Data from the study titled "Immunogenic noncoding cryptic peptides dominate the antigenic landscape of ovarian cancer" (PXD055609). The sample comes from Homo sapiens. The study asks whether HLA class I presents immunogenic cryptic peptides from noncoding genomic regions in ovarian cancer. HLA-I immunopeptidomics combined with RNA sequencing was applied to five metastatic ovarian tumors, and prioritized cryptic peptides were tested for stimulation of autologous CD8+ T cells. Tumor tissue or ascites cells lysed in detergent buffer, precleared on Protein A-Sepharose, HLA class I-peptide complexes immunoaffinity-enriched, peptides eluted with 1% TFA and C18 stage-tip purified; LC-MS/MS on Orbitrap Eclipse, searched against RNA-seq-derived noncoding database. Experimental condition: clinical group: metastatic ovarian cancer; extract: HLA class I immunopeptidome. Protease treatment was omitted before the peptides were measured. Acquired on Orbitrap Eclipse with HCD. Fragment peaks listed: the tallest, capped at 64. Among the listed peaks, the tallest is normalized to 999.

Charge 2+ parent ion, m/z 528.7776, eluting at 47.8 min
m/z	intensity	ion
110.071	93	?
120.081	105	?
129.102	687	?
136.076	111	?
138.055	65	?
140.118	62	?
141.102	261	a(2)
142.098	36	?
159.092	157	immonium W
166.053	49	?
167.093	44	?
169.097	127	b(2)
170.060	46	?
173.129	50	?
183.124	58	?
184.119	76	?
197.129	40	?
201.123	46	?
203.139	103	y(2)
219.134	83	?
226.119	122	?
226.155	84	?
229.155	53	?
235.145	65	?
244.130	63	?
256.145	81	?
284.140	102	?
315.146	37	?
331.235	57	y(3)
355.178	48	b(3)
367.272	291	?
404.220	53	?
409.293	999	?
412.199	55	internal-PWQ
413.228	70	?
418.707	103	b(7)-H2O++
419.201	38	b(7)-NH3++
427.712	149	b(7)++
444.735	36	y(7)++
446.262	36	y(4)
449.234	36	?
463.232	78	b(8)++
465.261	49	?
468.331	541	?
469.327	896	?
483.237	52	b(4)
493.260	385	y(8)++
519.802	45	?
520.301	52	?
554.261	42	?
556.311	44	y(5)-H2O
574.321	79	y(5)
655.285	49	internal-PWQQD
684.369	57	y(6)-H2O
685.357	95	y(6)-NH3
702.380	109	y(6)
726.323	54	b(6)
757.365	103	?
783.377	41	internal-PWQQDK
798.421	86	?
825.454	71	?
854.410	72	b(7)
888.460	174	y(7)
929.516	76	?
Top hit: APWQQDKAL, 0.99
Mods: none | Elemental formula: C48H73N13O14 | Theoretical neutral mass: 1055.5400 Da | Precursor error: +0.6 ppm | Explained intensity: 30% | Bonds covered: 8 of 8 | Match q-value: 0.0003 | From protein: Protein mono-ADP-ribosyltransferase PARP4 (PARP4, Q9UKK3) | Residues: 753-761 | Neutral mass: 1055.541 Da